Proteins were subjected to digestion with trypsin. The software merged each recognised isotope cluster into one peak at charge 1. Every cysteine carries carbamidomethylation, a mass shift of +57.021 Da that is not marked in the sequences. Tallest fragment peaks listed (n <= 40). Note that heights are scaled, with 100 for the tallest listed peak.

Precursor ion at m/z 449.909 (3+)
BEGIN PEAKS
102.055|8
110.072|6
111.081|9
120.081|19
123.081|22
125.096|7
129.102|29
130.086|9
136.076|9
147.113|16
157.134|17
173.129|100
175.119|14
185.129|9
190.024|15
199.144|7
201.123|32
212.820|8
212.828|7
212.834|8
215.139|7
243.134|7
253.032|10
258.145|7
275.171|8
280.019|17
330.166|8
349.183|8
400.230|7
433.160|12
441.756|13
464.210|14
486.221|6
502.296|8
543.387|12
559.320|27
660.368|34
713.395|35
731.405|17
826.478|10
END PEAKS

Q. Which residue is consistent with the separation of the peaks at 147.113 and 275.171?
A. The spacing comes out at 128.058. That corresponds to glutamine (Q), residue mass 128.059.

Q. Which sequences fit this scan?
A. SLESSLATGNLQK
Conf.: 99%

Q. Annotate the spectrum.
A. 102.055 Imm-E | 129.102 y1-H2O | 130.086 y1-NH3 | 147.113 y1 | 157.134 LA-CO internal | 173.129 a2 | 185.129 LA internal | 201.123 b2 | 215.139 LE-CO internal | 243.134 LE internal | 258.145 y2-NH3 | 275.171 y2 | 330.166 b3 | 486.221 b5-H2O | 502.296 y4 | 559.320 y5 | 660.368 y6 | 713.395 y7-H2O | 731.405 y7 | 826.478 y8-H2O